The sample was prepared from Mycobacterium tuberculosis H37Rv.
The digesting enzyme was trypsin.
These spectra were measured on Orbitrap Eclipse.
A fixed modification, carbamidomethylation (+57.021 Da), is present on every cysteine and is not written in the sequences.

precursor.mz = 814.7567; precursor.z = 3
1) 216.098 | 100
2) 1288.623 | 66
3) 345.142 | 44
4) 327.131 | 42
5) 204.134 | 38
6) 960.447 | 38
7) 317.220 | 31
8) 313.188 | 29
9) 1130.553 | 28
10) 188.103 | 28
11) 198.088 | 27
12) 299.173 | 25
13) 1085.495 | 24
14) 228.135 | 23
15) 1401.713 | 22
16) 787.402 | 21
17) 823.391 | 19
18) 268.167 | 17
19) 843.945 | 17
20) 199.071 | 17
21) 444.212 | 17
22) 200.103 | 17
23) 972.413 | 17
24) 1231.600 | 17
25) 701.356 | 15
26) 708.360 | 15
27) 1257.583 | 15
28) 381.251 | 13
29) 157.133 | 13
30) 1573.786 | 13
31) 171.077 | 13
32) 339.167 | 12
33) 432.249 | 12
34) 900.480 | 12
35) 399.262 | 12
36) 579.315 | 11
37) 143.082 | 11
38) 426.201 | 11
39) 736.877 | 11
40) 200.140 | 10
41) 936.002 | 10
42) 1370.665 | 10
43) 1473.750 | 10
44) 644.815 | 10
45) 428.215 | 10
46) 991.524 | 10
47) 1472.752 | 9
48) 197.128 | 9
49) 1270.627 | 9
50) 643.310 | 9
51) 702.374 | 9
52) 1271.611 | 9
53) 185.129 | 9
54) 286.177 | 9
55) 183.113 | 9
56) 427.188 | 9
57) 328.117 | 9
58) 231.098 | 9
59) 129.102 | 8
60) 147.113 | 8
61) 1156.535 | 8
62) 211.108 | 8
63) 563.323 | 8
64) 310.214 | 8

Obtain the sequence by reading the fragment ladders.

The neutral mass is 2441.248 Da for the 3+ precursor at m/z 814.7567.

Start at 19.018 (water plus a proton) and follow the y series from the C-terminus:
y1 147.113: +128.095 = K
y2 204.134: +57.021 = G
y3 317.220: +113.086 = L/I
y4 432.249: +115.029 = D
y5 579.315: +147.066 = F
y6 708.360: +129.045 = E
y7 823.391: +115.031 = D
y8 960.447: +137.056 = H
y10 1130.553: +170.106 = perhaps A + V, or G + L/I (order unknown)
y11 1231.600: +101.047 = T
y12 1288.623: +57.023 = G
y13 1401.713: +113.090 = L/I
y14 1472.752: +71.039 = A
y15 1573.786: +101.034 = T
MH+ exceeds the last y ion by 868.47, corresponding to residues not identified by this step

b series read N-terminus first; origin at a proton (1.007):
b2 216.098: +215.091 = perhaps N + T, or Q + S (order unknown)
b3 345.142: +129.044 = E
b4 444.212: +99.070 = V
b6 643.310: +199.098 = perhaps A + Q (order unknown)

Across the two ladders, b 643.310 to the complement of y 1573.786: 226.17 = tentatively L/I + L/I

Result: [215.091]EV[199.098][226.17]TALGT[170.106]HDEFDLGK, incomplete where a mass is shown. Read L as L or I.

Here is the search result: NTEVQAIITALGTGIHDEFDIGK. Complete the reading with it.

215.091 = NT (calculated 215.091)
199.098 = QA (calculated 199.096)
226.17 = II (calculated 226.168)
170.106 = GI (calculated 170.106)
Calculated mass 2441.244 Da; observed 2441.248 Da.

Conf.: 99%
What each peak is: y1-H2O+ 129.10, y1+ 147.11, AI-CO internal 157.13, AI internal 185.13, a2+ 188.10, b2-H2O+ 198.09, b2-NH3+ 199.07, QA internal 200.10, VQ-CO internal 200.14, y2+ 204.13, b2+ 216.10, VQ internal 228.14, TE internal 231.10, ITA-H2O internal 268.17, ITA internal 286.18, VQA internal 299.17, QAI internal 313.19, y3+ 317.22, b3-H2O+ 327.13, b3-NH3+ 328.12, b3+ 345.14, AIIT internal 399.26, b4-H2O+ 426.20, b4-NH3+ 427.19, EVQA internal 428.22, y4+ 432.25, b4+ 444.21, y5+ 579.32, b6+ 643.31, y12++ 644.82, y13++ 701.36, y6+ 708.36, y14++ 736.88, y15++ 787.40, y7+ 823.39, y16++ 843.95, y17++ 900.48, y18++ 936.00, y8+ 960.45, y19-NH3++ 991.52, y10+ 1130.55, y11+ 1231.60, y12-H2O+ 1270.63, y12-NH3+ 1271.61, y12+ 1288.62, y13+ 1401.71, y14+ 1472.75, y14+ isotope 1473.75, y15+ 1573.79